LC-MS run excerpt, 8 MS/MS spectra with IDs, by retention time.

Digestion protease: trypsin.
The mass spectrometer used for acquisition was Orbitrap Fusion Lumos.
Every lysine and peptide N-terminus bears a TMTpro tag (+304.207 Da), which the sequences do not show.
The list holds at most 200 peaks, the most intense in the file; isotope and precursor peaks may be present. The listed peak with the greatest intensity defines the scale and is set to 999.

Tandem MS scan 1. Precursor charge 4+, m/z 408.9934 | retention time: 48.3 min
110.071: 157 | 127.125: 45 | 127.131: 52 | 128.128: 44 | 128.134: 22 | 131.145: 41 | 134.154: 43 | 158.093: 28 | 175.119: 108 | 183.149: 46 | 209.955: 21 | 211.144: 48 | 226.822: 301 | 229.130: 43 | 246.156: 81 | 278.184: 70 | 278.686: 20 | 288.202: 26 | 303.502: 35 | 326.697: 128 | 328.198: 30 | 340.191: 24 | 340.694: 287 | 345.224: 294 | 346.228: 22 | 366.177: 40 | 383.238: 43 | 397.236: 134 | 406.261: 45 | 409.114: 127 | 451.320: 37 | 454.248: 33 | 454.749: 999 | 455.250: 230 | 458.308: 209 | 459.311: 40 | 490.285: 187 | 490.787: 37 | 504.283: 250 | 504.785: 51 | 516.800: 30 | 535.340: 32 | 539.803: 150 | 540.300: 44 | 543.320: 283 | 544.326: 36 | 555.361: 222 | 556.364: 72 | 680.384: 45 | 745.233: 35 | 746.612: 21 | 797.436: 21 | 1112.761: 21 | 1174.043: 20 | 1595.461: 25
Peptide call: THHIDVAPLVAR (0.99)
Formula: C67[13C]7H122N20[15N]2O19
Calculated mass: 1631.9432 Da
Precursor neutral mass: 1631.944 Da
Fragment ions: [(454.749, "b(5)++"), (345.224, "y(3)"), (340.694, "b(3)++"), (543.320, "b(2)"), (504.283, "b(6)++"), (455.250, "b(5)++ 13C"), (555.361, "y(5)"), (458.308, "y(4)"), (110.071, "immonium H"), (539.803, "b(7)++"), (397.236, "b(4)++"), (175.119, "y(1)"), (246.156, "y(2)"), (556.364, "y(5) 13C"), (278.184, "y(5)++"), (127.131, "reporter"), (504.785, "b(6)++ 13C"), (211.144, "internal-PL"), (183.149, "internal-PL-CO"), (406.261, "b(1)"), (680.384, "b(3)"), (127.125, "reporter"), (540.300, "b(7)++ 13C"), (128.128, "reporter"), (134.154, "reporter"), (229.130, "y(2)-NH3"), (131.145, "reporter"), (366.177, "internal-HID"), (459.311, "y(4) 13C"), (544.326, "b(2) 13C"), (303.502, "b(5)+++"), (328.198, "y(3)-NH3"), (158.093, "y(1)-NH3"), (128.134, "reporter"), (346.228, "y(3) 13C"), (278.686, "y(5)++ 13C")]

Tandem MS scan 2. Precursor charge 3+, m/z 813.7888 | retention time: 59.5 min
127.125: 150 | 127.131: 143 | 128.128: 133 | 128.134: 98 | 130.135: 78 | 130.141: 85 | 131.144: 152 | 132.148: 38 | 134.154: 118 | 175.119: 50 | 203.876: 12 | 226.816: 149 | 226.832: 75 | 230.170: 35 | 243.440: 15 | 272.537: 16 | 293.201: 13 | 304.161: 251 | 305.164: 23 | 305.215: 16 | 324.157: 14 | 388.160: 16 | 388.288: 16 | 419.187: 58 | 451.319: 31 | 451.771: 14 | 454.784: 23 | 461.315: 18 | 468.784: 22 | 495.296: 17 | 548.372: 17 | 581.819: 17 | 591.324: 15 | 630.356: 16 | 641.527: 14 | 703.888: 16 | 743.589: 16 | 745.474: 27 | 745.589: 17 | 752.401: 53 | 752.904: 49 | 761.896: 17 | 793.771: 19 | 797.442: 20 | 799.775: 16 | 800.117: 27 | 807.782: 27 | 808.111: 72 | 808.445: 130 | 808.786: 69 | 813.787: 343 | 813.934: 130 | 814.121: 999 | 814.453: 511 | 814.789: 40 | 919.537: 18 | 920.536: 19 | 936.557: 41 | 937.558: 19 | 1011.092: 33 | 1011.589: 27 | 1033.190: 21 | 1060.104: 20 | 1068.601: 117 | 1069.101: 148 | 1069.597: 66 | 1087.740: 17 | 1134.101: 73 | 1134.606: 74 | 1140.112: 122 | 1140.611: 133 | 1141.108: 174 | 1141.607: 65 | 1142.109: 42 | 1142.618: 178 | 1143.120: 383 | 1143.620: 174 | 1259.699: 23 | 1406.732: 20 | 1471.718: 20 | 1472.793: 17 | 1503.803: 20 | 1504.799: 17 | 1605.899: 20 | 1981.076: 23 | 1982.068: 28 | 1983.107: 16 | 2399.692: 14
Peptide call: RGFAVTPPELTKDDER (0.90)
Formula: C95[13C]14H177N25[15N]4O33
Calculated mass: 2438.3415 Da
Precursor neutral mass: 2438.345 Da
Fragment ions: [(813.787, "parent+++"), (304.161, "y(2)"), (131.144, "reporter"), (127.125, "reporter"), (1069.101, "b(14)++ 13C"), (127.131, "reporter"), (128.128, "reporter"), (808.445, "parent-NH3+++ 13C"), (134.154, "reporter"), (1068.601, "b(14)++"), (128.134, "reporter"), (130.141, "reporter"), (130.135, "reporter"), (808.111, "parent-NH3+++"), (808.786, "parent-NH3+++ 13C2"), (1069.597, "b(14)++ 13C2"), (419.187, "y(3)"), (752.401, "y(10)++"), (175.119, "y(1)"), (752.904, "y(10)++ 13C"), (936.557, "b(6)"), (132.148, "reporter"), (1011.092, "b(13)++"), (1011.589, "b(13)++ 13C"), (807.782, "parent-H2O+++"), (1259.699, "b(9)"), (305.164, "y(2) 13C"), (468.784, "b(6)++"), (1406.732, "y(9)"), (1503.803, "y(10)"), (920.536, "b(6)-NH3 13C"), (937.558, "b(6) 13C"), (461.315, "b(1)"), (919.537, "b(6)-NH3"), (1504.799, "y(10) 13C"), (581.819, "y(7)-H2O++"), (630.356, "b(9)++"), (305.215, "intact tag"), (324.157, "internal-PPE")]

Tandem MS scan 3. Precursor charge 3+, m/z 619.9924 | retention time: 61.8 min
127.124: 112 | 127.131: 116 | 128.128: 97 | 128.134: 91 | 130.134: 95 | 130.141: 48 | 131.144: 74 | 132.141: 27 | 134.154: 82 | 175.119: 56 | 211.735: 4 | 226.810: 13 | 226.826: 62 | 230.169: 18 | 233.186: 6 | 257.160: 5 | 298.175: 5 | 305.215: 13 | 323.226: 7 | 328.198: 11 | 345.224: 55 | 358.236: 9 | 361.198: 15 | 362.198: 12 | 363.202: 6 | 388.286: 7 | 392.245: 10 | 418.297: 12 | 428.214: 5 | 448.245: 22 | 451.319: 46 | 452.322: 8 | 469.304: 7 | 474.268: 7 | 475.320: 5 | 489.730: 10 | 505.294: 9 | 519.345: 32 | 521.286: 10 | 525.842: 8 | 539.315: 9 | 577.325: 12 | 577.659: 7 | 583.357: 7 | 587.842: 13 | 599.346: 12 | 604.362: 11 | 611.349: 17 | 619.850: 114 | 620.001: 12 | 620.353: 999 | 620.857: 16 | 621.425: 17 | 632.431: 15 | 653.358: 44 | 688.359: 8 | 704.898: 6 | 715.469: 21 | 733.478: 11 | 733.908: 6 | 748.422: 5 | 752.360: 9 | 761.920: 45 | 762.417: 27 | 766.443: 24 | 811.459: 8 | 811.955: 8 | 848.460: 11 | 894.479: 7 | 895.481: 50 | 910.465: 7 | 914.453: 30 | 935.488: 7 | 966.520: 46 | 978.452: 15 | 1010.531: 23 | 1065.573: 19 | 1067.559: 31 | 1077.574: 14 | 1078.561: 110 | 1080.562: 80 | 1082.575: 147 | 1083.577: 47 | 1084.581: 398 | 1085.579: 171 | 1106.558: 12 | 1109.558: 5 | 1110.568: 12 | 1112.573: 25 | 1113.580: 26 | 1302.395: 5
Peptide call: LTLTM(+15.99)PETM(+15.99)SIER (0.90)
Formula: C72[13C]7H137N17[15N]2O27S2
Calculated mass: 1856.9548 Da
Precursor neutral mass: 1856.955 Da
Fragment ions: [(127.131, "reporter"), (127.124, "reporter"), (128.128, "reporter"), (130.134, "reporter"), (128.134, "reporter"), (134.154, "reporter"), (131.144, "reporter"), (175.119, "y(1)"), (130.141, "reporter"), (519.345, "b(2)"), (914.453, "y(8)-CH4SO"), (132.141, "reporter"), (715.469, "b(4)-H2O"), (978.452, "y(8)"), (632.431, "b(3)"), (305.215, "intact tag"), (418.297, "b(1)"), (733.478, "b(4)"), (489.730, "y(8)++"), (752.360, "y(6)"), (688.359, "y(6)-CH4SO")]

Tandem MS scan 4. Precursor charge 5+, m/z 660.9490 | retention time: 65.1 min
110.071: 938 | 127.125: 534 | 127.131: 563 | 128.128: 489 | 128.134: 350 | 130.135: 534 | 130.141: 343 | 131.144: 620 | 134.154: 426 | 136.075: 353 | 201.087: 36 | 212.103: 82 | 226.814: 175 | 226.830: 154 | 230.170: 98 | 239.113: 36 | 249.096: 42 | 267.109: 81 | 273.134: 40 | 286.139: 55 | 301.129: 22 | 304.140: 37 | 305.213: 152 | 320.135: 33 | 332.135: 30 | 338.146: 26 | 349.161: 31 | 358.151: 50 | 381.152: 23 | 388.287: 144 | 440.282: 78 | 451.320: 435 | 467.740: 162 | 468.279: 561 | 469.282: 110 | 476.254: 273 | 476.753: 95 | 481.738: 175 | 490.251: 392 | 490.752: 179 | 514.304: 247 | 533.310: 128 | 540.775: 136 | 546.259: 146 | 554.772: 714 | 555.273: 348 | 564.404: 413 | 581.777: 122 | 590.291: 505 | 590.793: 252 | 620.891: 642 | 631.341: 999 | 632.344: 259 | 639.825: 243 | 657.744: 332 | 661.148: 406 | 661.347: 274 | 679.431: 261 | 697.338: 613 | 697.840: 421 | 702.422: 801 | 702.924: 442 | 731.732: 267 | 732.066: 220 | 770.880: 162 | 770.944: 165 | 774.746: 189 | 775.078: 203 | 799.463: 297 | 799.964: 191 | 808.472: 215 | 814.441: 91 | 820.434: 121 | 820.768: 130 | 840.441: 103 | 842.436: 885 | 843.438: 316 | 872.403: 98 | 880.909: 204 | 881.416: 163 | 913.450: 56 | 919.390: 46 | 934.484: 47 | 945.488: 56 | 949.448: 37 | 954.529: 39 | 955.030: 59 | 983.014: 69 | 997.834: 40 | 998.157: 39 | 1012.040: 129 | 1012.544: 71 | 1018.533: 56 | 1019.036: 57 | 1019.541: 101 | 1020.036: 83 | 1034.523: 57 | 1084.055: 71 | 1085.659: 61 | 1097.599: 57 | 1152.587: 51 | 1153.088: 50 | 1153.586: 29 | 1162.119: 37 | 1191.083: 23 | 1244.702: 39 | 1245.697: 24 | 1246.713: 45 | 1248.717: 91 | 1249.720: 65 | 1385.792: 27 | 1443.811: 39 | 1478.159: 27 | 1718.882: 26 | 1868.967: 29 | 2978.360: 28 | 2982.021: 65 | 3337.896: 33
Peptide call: YYPNHEAVDFYGHYKEDIK (0.99)
Formula: C136[13C]21H225N29[15N]6O42
Calculated mass: 3299.7073 Da
Precursor neutral mass: 3299.709 Da
Fragment ions: [(631.341, "b(2)"), (110.071, "immonium H"), (842.436, "b(4)"), (702.422, "y(6)++"), (554.772, "b(6)++"), (620.891, "y(5)++"), (131.144, "reporter"), (697.338, "b(9)++"), (127.131, "reporter"), (468.279, "b(1)"), (127.125, "reporter"), (130.135, "reporter"), (590.291, "b(7)++"), (128.128, "reporter"), (702.924, "y(6)++ 13C"), (451.320, "y(1)"), (134.154, "reporter"), (697.840, "b(9)++ 13C"), (564.404, "y(2)"), (490.251, "b(5)++"), (136.075, "immonium Y"), (128.134, "reporter"), (555.273, "b(6)++ 13C"), (130.141, "reporter"), (843.438, "b(4) 13C"), (799.463, "y(8)++"), (731.732, "y(13)+++"), (679.431, "y(3)"), (632.344, "b(2) 13C"), (590.793, "b(7)++ 13C"), (514.304, "y(7)+++"), (639.825, "b(8)++"), (732.066, "y(13)+++ 13C"), (808.472, "y(4)"), (880.909, "b(12)++"), (775.078, "y(14)+++ 13C"), (799.964, "y(8)++ 13C"), (774.746, "y(14)+++"), (490.752, "b(5)++ 13C"), (481.738, "b(5)-NH3++"), (881.416, "b(12)++ 13C"), (305.213, "intact tag"), (546.259, "b(6)-NH3++"), (820.768, "y(15)+++ 13C"), (1012.040, "y(11)++"), (533.310, "y(8)+++"), (581.777, "b(7)-NH3++"), (820.434, "y(15)+++"), (469.282, "b(1) 13C"), (840.441, "internal-YKED"), (872.403, "b(12)-NH3++"), (814.441, "a(4)"), (212.103, "internal-PN"), (267.109, "internal-HE"), (440.282, "a(1)"), (1012.544, "y(11)++ 13C"), (955.030, "y(10)++ 13C"), (286.139, "internal-AVD"), (358.151, "internal-YGH"), (249.096, "internal-HE-H2O"), (273.134, "internal-HY-CO"), (954.529, "y(10)++"), (949.448, "b(13)++"), (239.113, "internal-HE-CO"), (201.087, "internal-EA"), (320.135, "internal-HEA-H2O"), (349.161, "internal-PNH"), (338.146, "internal-HEA"), (381.152, "internal-NHE"), (301.129, "internal-HY")]

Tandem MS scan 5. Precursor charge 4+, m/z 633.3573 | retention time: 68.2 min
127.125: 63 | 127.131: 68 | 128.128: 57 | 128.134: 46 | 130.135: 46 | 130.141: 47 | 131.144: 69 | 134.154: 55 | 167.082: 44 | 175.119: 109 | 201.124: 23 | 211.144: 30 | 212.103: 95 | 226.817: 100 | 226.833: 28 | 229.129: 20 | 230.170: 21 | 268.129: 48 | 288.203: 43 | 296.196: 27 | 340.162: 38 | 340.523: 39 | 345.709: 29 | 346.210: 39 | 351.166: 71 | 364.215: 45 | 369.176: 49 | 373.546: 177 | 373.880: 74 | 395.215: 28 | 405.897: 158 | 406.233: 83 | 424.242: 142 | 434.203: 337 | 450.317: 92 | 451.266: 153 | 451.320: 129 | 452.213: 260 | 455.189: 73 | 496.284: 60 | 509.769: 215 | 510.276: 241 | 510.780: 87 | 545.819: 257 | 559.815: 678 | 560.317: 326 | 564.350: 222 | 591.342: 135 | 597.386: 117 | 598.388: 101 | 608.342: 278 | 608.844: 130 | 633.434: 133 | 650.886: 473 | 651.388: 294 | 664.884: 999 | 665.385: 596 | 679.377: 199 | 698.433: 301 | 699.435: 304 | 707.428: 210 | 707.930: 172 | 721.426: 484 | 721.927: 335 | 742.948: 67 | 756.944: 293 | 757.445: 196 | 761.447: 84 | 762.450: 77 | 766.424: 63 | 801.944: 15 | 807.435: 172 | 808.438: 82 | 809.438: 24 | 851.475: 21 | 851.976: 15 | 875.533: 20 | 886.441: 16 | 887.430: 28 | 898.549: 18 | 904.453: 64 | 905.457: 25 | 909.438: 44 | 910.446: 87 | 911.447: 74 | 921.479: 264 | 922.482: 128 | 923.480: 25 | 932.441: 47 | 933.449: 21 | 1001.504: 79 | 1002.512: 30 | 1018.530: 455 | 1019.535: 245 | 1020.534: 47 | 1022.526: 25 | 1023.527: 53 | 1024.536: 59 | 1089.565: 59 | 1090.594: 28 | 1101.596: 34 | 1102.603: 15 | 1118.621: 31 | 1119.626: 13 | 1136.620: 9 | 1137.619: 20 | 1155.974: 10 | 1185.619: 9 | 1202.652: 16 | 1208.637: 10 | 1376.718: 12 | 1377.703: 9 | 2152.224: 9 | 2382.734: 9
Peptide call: RRDDTAVPLLAPNQDIYLR (0.99)
Formula: C105[13C]7H185N31[15N]2O33
Calculated mass: 2529.3988 Da
Precursor neutral mass: 2529.400 Da
Fragment ions: [(664.884, "b(9)++"), (559.815, "b(7)++"), (665.385, "b(9)++ 13C"), (721.426, "b(10)++"), (1018.530, "y(8)"), (721.927, "b(10)++ 13C"), (560.317, "b(7)++ 13C"), (756.944, "b(11)++"), (608.342, "b(8)++"), (921.479, "y(7)"), (1019.535, "y(8) 13C"), (510.276, "b(6)++"), (564.350, "y(4)"), (509.769, "y(8)++"), (679.377, "y(5)"), (757.445, "b(11)++ 13C"), (373.546, "b(7)+++"), (807.435, "y(6)"), (405.897, "b(8)+++"), (451.266, "y(3)"), (424.242, "b(4)++"), (608.844, "b(8)++ 13C"), (922.482, "y(7) 13C"), (175.119, "y(1)"), (212.103, "internal-PN"), (510.780, "b(6)++ 13C"), (406.233, "b(8)+++ 13C"), (808.438, "y(6) 13C"), (1001.504, "y(8)-NH3"), (373.880, "b(7)+++ 13C"), (455.189, "internal-PNQD"), (131.144, "reporter"), (127.131, "reporter"), (904.453, "y(7)-NH3"), (127.125, "reporter"), (1089.565, "y(9)"), (128.128, "reporter"), (134.154, "reporter"), (1020.534, "y(8) 13C2"), (130.141, "reporter"), (130.135, "reporter"), (128.134, "reporter"), (288.203, "y(2)"), (340.523, "b(6)+++"), (340.162, "internal-PNQ"), (1101.596, "b(7)-NH3"), (1118.621, "b(7)"), (211.144, "internal-PL"), (1002.512, "y(8)-NH3 13C"), (395.215, "y(6)-H2O++"), (923.480, "y(7) 13C2"), (905.457, "y(7)-NH3 13C"), (809.438, "y(6) 13C2"), (1202.652, "y(10)"), (1102.603, "b(7)-NH3 13C"), (1119.626, "b(7) 13C"), (1185.619, "y(10)-NH3")]

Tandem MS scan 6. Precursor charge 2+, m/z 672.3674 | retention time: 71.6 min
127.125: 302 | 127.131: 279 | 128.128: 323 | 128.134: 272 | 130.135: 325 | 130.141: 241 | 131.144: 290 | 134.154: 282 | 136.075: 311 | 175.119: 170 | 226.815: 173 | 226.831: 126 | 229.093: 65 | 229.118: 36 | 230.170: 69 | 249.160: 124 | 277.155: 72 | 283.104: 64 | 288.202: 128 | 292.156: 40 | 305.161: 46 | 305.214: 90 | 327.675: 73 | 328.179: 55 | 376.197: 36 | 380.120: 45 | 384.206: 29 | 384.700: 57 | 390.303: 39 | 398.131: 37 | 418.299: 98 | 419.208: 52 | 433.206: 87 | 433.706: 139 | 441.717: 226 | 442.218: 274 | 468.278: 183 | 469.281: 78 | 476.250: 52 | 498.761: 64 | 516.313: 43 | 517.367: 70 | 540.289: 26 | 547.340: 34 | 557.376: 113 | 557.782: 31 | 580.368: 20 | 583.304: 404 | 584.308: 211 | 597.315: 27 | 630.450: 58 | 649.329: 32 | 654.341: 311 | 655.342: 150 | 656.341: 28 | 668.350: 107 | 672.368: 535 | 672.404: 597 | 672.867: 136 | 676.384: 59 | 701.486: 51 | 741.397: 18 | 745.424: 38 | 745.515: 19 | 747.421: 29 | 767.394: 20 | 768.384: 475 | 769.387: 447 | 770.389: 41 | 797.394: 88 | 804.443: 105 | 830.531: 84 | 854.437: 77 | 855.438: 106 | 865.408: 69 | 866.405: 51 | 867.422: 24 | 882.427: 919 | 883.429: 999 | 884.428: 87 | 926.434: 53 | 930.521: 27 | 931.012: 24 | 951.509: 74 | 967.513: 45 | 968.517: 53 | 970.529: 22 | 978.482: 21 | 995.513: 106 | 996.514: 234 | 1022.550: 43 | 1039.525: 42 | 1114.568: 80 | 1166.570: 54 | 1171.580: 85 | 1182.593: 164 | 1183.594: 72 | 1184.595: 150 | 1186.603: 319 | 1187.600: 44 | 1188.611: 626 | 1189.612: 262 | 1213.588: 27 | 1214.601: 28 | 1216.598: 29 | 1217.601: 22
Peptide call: LEEAGFAFR (0.90)
Formula: C56[13C]7H95N13[15N]2O17
Calculated mass: 1342.7206 Da
Precursor neutral mass: 1342.720 Da
Fragment ions: [(672.368, "parent++"), (130.135, "reporter"), (128.128, "reporter"), (127.125, "reporter"), (131.144, "reporter"), (134.154, "reporter"), (127.131, "reporter"), (128.134, "reporter"), (130.141, "reporter"), (175.119, "y(1)"), (672.867, "parent++ 13C"), (668.350, "y(6)"), (804.443, "b(5)"), (418.299, "b(1)"), (305.214, "intact tag"), (797.394, "y(7)"), (951.509, "b(6)"), (676.384, "b(3)"), (926.434, "y(8)"), (305.161, "y(2)-NH3"), (1022.550, "b(7)"), (390.303, "a(1)"), (376.197, "y(3)-NH3"), (547.340, "b(2)"), (747.421, "b(4)"), (597.315, "y(5)"), (540.289, "y(4)")]

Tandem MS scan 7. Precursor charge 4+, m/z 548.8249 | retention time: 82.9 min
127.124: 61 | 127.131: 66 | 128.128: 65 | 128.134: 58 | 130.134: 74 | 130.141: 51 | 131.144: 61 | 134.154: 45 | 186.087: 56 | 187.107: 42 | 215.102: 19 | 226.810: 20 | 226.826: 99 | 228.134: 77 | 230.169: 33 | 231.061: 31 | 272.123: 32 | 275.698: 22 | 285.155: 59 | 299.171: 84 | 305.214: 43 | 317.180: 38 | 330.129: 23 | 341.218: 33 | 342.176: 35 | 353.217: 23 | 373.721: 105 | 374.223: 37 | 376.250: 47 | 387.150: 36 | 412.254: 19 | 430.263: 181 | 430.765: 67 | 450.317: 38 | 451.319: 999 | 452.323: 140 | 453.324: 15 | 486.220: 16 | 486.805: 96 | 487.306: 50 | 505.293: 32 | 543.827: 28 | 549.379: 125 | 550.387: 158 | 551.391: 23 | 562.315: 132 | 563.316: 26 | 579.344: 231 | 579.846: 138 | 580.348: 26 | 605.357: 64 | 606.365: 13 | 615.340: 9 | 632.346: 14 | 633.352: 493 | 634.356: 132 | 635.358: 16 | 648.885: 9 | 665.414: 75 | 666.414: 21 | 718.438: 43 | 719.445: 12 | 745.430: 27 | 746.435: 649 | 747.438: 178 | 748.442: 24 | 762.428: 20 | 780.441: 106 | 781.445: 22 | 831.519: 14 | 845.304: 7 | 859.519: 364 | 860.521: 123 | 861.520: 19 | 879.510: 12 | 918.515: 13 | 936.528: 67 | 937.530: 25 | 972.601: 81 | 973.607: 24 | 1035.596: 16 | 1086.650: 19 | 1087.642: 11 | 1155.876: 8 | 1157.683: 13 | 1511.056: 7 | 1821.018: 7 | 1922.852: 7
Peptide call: AEGALLINAVGVDDVK (0.99)
Formula: C85[13C]14H168N20[15N]4O30
Calculated mass: 2191.2709 Da
Precursor neutral mass: 2191.270 Da
Fragment ions: [(451.319, "y(1)"), (746.435, "b(5)"), (633.352, "b(4)"), (859.519, "b(6)"), (747.438, "b(5) 13C"), (452.323, "y(1) 13C"), (562.315, "b(3)"), (634.356, "b(4) 13C"), (860.521, "b(6) 13C"), (780.441, "y(4)"), (299.171, "internal-INA"), (972.601, "b(7)"), (228.134, "internal-IN"), (665.414, "y(3)"), (130.134, "reporter"), (936.528, "y(6)"), (127.131, "reporter"), (128.128, "reporter"), (605.357, "a(4)"), (127.124, "reporter"), (131.144, "reporter"), (285.155, "internal-NAV"), (128.134, "reporter"), (186.087, "internal-NA"), (130.141, "reporter"), (376.250, "b(1)"), (134.154, "reporter"), (305.214, "intact tag"), (718.438, "a(5)"), (187.107, "internal-VD-CO"), (387.150, "internal-GVDD"), (342.176, "internal-NAVG"), (341.218, "internal-LIN"), (272.123, "internal-GVD"), (505.293, "b(2)"), (231.061, "internal-DD"), (563.316, "b(3) 13C"), (937.530, "y(6) 13C"), (748.442, "b(5) 13C2"), (973.607, "b(7) 13C"), (330.129, "internal-VDD"), (275.698, "y(2)++"), (781.445, "y(4) 13C"), (666.414, "y(3) 13C"), (762.428, "y(4)-H2O"), (861.520, "b(6) 13C2"), (215.102, "internal-VD"), (1086.650, "b(8)"), (412.254, "internal-LINA"), (1035.596, "y(7)"), (635.358, "b(4) 13C2"), (453.324, "y(1) 13C2"), (831.519, "a(6)"), (1157.683, "b(9)"), (606.365, "a(4) 13C"), (918.515, "y(6)-H2O"), (879.510, "y(5)"), (719.445, "a(5) 13C"), (615.340, "b(4)-H2O")]

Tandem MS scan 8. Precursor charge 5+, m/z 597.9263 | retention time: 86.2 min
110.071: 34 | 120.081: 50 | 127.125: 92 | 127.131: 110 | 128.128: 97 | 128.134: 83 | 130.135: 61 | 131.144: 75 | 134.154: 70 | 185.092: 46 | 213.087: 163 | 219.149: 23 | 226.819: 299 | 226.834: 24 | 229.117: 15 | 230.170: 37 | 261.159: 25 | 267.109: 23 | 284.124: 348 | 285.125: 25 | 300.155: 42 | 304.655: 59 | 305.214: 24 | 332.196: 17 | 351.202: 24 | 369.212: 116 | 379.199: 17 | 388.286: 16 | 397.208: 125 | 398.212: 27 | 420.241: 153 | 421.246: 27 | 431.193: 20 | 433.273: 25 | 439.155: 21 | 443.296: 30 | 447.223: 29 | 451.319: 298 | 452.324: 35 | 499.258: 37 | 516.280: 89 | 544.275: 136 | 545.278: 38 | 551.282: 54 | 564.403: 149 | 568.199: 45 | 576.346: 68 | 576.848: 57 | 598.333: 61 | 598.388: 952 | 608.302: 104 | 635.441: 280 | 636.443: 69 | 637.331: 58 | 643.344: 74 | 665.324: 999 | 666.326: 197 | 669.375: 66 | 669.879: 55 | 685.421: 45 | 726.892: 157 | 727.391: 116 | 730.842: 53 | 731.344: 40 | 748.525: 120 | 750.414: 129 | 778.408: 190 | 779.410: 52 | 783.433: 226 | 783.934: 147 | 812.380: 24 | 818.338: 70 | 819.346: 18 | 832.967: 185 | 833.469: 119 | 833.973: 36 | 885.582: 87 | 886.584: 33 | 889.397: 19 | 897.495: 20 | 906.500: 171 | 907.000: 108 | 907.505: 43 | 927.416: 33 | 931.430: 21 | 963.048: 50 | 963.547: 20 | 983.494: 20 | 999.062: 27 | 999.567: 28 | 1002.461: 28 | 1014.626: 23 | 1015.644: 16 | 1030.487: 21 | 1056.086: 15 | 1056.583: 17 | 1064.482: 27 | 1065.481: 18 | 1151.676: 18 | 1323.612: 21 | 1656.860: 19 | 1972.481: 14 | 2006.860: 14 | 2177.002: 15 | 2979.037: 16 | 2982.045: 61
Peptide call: DMGGLPDALFVIDADHEHIAIK (0.99)
Formula: C122[13C]14H215N29[15N]4O39S
Calculated mass: 2984.5927 Da
Precursor neutral mass: 2984.595 Da
Fragment ions: [(665.324, "b(4)"), (284.124, "internal-PDA"), (451.319, "y(1)"), (635.441, "y(3)"), (783.433, "y(11)++"), (666.326, "b(4) 13C"), (778.408, "b(5)"), (832.967, "y(12)++"), (906.500, "y(13)++"), (213.087, "internal-PD"), (726.892, "y(10)++"), (420.241, "b(1)"), (564.403, "y(2)"), (783.934, "y(11)++ 13C"), (544.275, "internal-PDALF"), (750.414, "a(5)"), (397.208, "internal-LPDA"), (748.525, "y(4)"), (833.469, "y(12)++ 13C"), (727.391, "y(10)++ 13C"), (127.131, "reporter"), (907.000, "y(13)++ 13C"), (608.302, "b(3)"), (128.128, "reporter"), (127.125, "reporter"), (885.582, "y(5)"), (128.134, "reporter"), (131.144, "reporter"), (643.344, "internal-PDALFV"), (134.154, "reporter"), (636.443, "y(3) 13C"), (576.346, "y(7)++"), (669.375, "y(9)++"), (130.135, "reporter"), (637.331, "a(4)"), (576.848, "y(7)++ 13C"), (669.879, "y(9)++ 13C"), (551.282, "b(2)"), (779.410, "b(5) 13C"), (963.048, "y(14)++"), (120.081, "immonium F"), (185.092, "internal-PD-CO"), (907.505, "y(13)++ 13C2"), (300.155, "internal-DAL"), (545.278, "internal-PDALF 13C"), (833.973, "y(12)++ 13C2"), (452.324, "y(1) 13C"), (110.071, "immonium H"), (886.584, "y(5) 13C"), (443.296, "y(5)++"), (447.223, "internal-DALF"), (421.246, "b(1) 13C"), (398.212, "internal-LPDA 13C"), (261.159, "internal-LF"), (285.125, "internal-PDA 13C"), (305.214, "intact tag"), (1014.626, "y(6)"), (267.109, "internal-HE"), (439.155, "internal-DADH"), (963.547, "y(14)++ 13C"), (897.495, "y(13)-H2O++"), (1151.676, "y(7)"), (332.196, "internal-ALF"), (229.117, "internal-ID")]